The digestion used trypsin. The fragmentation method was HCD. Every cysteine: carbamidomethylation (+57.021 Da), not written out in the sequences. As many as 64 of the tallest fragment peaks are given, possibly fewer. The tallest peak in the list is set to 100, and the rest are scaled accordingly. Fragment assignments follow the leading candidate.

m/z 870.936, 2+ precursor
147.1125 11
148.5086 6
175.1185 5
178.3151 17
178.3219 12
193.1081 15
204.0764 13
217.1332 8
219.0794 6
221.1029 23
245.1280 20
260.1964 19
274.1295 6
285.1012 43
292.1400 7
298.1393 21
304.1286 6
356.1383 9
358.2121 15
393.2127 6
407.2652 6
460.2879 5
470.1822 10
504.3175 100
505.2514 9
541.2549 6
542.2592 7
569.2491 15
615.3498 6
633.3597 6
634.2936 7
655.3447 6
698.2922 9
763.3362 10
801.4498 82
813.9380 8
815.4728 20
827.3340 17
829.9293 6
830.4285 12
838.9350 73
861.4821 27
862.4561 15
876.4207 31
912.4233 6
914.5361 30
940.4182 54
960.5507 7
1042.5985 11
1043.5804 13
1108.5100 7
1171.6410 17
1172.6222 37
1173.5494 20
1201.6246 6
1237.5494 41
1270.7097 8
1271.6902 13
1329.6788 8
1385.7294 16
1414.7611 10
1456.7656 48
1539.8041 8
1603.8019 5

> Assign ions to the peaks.
mz,ion
147.1125,y1 +K
260.1964,y2 +L
407.2652,y3 +F
504.3175,y4 +P
633.3597,y5 +E
801.4498,y7 +PA
914.5361,y8 +L
1043.5804,y9 +E
1172.6222,y10 +E
1271.6902,y11 +V
1385.7294,y12 +N
1456.7656,y13 +A
1603.8019,y14 +M[Oxidation]
285.1012,b2 +HM[Oxidation]
356.1383,b3 +A
470.1822,b4 +N
569.2491,b5 +V
698.2922,b6 +E
827.3340,b7 +E
940.4182,b8 +L
1108.5100,b10 +PA
1237.5494,b11 +E
615.3498,y5-H2O
1539.8041,y14-CH4SO
221.1029,b2-CH4SO
292.1400,b3-CH4SO
505.2514,b5-CH4SO
634.2936,b6-CH4SO
763.3362,b7-CH4SO
876.4207,b8-CH4SO
1173.5494,b11-CH4SO
541.2549,a5
912.4233,a8
838.9350,prec-CH4SO++
217.1332,PF-CO internal
219.0794,M[Oxidation]A internal
245.1280,PF internal
298.1393,PAE internal
358.2121,PFL internal
542.2592,PAEPF internal
655.3447,PAEPFL internal

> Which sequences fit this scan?
HM[Oxidation]ANVEELPAEPFLK (0.99)

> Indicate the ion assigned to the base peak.
For m/z 504.3175, the assignment is y4: the last 4 residues (PFLK), charge 1+.

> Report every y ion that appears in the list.
y1, y2, y3, y4, y5, y7, y8, y9, y10, y11, y12, y13 and y14.

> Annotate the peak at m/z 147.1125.
That peak, m/z 147.1125, is y1: the last residue (K), charge 1+.